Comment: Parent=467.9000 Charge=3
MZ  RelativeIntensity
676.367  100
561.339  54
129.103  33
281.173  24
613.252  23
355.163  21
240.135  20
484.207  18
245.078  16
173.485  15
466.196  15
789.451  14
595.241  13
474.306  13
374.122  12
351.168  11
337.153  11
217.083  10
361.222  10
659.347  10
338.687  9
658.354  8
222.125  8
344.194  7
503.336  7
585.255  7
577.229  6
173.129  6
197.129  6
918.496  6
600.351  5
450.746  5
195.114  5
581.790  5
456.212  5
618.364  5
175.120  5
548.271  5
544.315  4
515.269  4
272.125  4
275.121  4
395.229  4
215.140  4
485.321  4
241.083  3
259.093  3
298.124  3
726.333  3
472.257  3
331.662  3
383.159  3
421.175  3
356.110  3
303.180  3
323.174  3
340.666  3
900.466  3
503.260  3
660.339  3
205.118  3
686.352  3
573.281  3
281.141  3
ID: FQQAHNDSIK(cm)R
Probability: 0.75
Measured neutral mass: 1400.678 Da
Peak assignments: [(676.367, "y5"), (561.339, "y4"), (281.173, "y4(2+)"), (474.306, "y3"), (361.222, "y2"), (338.687, "y5(2+)"), (658.354, "y5-18"), (344.194, "y2-17"), (175.120, "y1"), (544.315, "y4-17"), (726.333, "b6")]

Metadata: Species sampled: Mytilus edulis. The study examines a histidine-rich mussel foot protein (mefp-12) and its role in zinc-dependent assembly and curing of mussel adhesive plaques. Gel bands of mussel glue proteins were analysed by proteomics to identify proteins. Enzymatic digestion was performed using trypsin. Mass spectrometer: Orbitrap Fusion.